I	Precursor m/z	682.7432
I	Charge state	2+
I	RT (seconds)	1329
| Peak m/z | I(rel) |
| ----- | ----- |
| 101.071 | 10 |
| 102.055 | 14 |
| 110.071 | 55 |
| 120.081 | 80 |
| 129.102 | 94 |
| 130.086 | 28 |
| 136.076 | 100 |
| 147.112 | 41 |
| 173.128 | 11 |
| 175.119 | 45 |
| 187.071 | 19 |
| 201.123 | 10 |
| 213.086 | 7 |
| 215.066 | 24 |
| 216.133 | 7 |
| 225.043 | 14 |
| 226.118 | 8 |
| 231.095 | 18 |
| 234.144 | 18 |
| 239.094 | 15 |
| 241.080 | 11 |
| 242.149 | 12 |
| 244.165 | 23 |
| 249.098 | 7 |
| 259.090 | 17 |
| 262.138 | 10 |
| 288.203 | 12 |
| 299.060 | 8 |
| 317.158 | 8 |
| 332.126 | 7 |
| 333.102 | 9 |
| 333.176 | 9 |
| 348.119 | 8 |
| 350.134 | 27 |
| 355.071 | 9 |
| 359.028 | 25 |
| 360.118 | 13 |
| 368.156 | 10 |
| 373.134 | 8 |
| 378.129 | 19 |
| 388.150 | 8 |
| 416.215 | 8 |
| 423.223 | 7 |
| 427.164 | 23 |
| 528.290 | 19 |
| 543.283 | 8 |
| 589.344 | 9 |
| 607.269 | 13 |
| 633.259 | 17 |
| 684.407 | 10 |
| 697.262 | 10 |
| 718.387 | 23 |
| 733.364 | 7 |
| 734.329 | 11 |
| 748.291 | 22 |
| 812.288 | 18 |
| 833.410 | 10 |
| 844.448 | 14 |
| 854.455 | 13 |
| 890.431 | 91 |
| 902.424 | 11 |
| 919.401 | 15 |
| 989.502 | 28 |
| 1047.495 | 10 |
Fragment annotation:
| m/z | ion |
|---|---|
| 147.112 | y1 |
| 262.138 | y2 |
| 333.176 | y3 |
| 697.262 | y6 |
| 812.288 | y7 |
| 259.090 | b2 |
| 129.102 | y1-H2O |
| 130.086 | y1-NH3 |
| 416.215 | y4-CH4SO |
| 633.259 | y6-CH4SO |
| 748.291 | y7-CH4SO |
| 241.080 | b2-H2O |
| 388.150 | b3-H2O |
| 102.055 | a1 |
| 231.095 | a2 |
| 120.081 | imm(F) |
Interpretation: EEFM(+15.99)DGC(+57.02)M(+15.99)ADK [99%]
PTMs: oxidation on M4, carbamidomethylation on C7 and oxidation on M8
Elemental formula: C53H81N13O23S3
Monoisotopic mass: 1363.4730 Da
Precursor error: -0.9 ppm
Protein: Putative neuronal calcium sensor (A0A3Q0KH73)
Protein's organism: Schistosoma mansoni
Stretches of unproven order: F3-M4, G6-M8

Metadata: The sample originates from Schistosoma mansoni. Sample details: material: male head; time: adult, 45 days after mouse infection; sex: male. Proteins were cut into peptides with trypsin.